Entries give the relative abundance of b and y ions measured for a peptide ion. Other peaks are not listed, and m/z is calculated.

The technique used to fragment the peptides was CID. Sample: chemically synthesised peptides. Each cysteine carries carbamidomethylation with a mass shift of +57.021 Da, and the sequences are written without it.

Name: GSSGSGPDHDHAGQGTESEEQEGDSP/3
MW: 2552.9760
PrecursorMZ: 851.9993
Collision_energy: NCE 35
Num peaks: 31
376.146 26 b_5
504.194 104 y_5
517.700 90 b_11++
530.221 26 b_7
581.729 46 b_13++
632.252 95 y_6
645.247 174 b_8
645.758 174 b_14++
724.793 207 b_16++
761.295 112 y_7
782.306 65 b_9
789.314 338 b_17++
832.830 118 b_18++
886.846 34 y_17++
890.337 12 y_8
897.333 184 b_10
897.352 184 b_19++
955.375 16 y_18++
977.369 127 y_9
1025.902 678 b_21++
1034.392 44 b_11
1061.415 128 y_20++
1090.423 999 b_22++
1105.429 113 b_12
1106.412 11 y_10
1161.953 33 y_23++
1205.469 35 y_24++
1207.460 13 y_11
1264.481 16 y_12
1347.531 26 b_15
1392.540 9 y_13

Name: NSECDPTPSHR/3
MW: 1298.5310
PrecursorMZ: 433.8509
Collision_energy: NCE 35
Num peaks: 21
175.119 105 y_1
200.109 17 y_3++
202.082 124 b_2
248.635 328 y_4++
299.159 21 y_5++
312.178 35 y_2
331.125 79 b_3
347.685 999 y_6++
399.210 104 y_3
405.199 148 y_7++
485.214 302 y_8++
491.155 31 b_4
496.263 607 y_4
549.735 541 y_9++
563.217 51 b_10++
593.251 196 y_10++
597.310 9 y_5
606.182 246 b_5
694.363 30 y_6
703.235 33 b_6
804.283 57 b_7

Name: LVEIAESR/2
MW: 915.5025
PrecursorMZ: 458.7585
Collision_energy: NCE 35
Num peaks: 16
175.119 53 y_1
213.160 311 b_2
231.619 4 y_4++
262.151 148 y_2
288.161 37 y_5++
342.202 179 b_3
352.682 44 y_6++
391.194 118 y_3
402.217 28 y_7++
462.231 5 y_4
526.324 76 b_5
575.315 241 y_5
655.366 31 b_6
704.357 999 y_6
742.398 20 b_7
803.426 23 y_7

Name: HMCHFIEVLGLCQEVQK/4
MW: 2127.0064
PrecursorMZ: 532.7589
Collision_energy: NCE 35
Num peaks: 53
187.624 4 y_3++
189.404 4 b_4+++
215.072 5 b_3++
238.426 2 b_5+++
252.145 7 y_4++
269.107 7 b_2
275.171 48 y_2
276.121 12 b_6+++
283.602 4 b_4++
316.174 50 y_5++
319.135 6 b_7+++
352.158 5 b_8+++
357.136 42 b_5++
374.240 95 y_3
429.137 11 b_3
452.731 273 y_7++
478.199 91 b_7++
481.242 77 y_8++
503.282 187 y_4
527.734 1 b_8++
537.784 11 y_9++
566.196 18 b_4
567.299 15 y_14+++
584.276 282 b_9++
585.599 637 b_14+++
587.318 15 y_10++
612.786 999 b_10++
620.643 20 y_15+++
631.341 473 y_5
651.840 20 y_11++
661.308 138 b_16+++
664.323 15 y_16+++
669.328 456 b_11++
708.382 10 y_12++
713.265 29 b_5
749.344 191 b_12++
791.372 431 y_6
813.373 106 b_13++
826.349 7 b_6
850.445 3 y_14++
877.894 362 b_14++
904.456 8 y_7
927.428 42 b_15++
930.461 3 y_15++
955.391 8 b_7
961.477 15 y_8
991.458 1 b_16++
995.981 1 y_16++
1054.460 5 b_8
1167.544 2 b_9
1173.630 1 y_10
1224.565 4 b_10
1337.649 1 b_11

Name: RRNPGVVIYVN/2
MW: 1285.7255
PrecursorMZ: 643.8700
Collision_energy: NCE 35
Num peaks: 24
232.129 26 y_2
291.167 9 b_5++
313.210 40 b_2
340.701 23 b_6++
390.235 111 b_7++
395.193 15 y_3
427.252 102 b_3
446.777 134 b_8++
508.277 16 y_4
524.305 16 b_4
528.309 362 b_9++
565.819 42 y_10++
577.843 999 b_10++
581.327 40 b_5
607.345 5 y_5
680.395 29 b_6
763.435 44 y_7
779.464 32 b_7
860.488 85 y_8
892.548 25 b_8
974.531 22 y_9
1055.611 26 b_9
1130.632 11 y_10
1154.679 7 b_10

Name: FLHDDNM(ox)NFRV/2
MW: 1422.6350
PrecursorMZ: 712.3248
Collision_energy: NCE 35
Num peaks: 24
261.160 9 b_2
274.187 33 y_2
341.671 1 y_5++
398.219 76 b_3
421.256 15 y_3
445.179 3 b_7++
456.206 2 y_7++
502.201 5 b_8++
513.246 39 b_4
535.299 18 y_4
582.249 999 y_9++
628.273 48 b_5
638.791 58 y_10++
653.785 107 b_10++
682.334 35 y_5
742.315 16 b_6
796.377 78 y_6
889.351 7 b_7
911.404 72 y_7
1003.394 12 b_8
1026.431 155 y_8
1150.462 20 b_9
1163.490 46 y_9
1276.574 1 y_10